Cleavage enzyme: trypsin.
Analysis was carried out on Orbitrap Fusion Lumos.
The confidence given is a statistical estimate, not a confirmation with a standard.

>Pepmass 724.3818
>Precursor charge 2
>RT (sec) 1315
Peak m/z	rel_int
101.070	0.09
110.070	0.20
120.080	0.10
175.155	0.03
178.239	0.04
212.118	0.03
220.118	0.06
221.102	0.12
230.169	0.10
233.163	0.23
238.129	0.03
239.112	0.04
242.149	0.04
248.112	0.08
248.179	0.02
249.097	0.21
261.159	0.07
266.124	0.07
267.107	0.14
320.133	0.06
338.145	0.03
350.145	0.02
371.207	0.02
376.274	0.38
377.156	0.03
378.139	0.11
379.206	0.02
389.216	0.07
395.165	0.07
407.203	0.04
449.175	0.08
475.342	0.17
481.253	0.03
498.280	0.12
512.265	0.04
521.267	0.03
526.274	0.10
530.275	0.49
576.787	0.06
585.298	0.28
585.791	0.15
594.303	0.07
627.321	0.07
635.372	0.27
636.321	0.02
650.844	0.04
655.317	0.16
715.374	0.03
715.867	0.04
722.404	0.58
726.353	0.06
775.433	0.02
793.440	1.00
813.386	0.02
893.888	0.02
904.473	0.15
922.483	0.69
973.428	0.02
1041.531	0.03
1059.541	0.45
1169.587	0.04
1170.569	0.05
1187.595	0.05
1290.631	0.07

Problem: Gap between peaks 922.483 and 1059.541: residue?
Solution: The interval measures 137.058 and matches histidine (H), residue mass 137.059.

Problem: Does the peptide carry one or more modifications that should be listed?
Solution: Yes. To report: carbamidomethylation on C8 and a TMT 6/10/11-plex tag on K10.

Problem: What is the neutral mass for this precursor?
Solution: (m/z − 1.00728) × 2 = 1446.749 Da.

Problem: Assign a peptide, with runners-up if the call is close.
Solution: FIQHEASC[Carbamidomethyl]VK[TMT6plex]
Estimated probability: 0.99

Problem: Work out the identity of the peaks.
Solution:
ion	m/z
y1+	376.274
y2+	475.342
y3+	635.372
y4+	722.404
y5+	793.440
y6+	922.483
y7+	1059.541
y7++	530.275
y8+	1187.595
y8++	594.303
y9++	650.844
b2+	261.159
b3+	389.216
b4+	526.274
b5+	655.317
b6+	726.353
b7+	813.386
y5-H2O+	775.433
y6-H2O+	904.473
y7-H2O+	1041.531
y7-H2O++	521.267
y8-H2O+	1169.587
y8-NH3+	1170.569
y8-H2O++	585.298
y8-NH3++	585.791
b3-H2O+	371.207
a2+	233.163
a4+	498.280
a5+	627.321
prec-H2O++	715.374
prec-NH3++	715.867
internal QH-CO	238.129
internal HE-CO	239.112
internal IQ	242.149
internal HE-H2O	249.097
internal QH	266.124
internal HE	267.107
internal HEA-H2O	320.133
internal HEA	338.145
internal QHE-H2O	377.156
internal IQH	379.206
internal QHE	395.165
imm Q	101.070
imm H	110.070
imm F	120.080
intact tag	230.169

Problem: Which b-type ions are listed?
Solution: b2, b3, b4, b5, b6 and b7.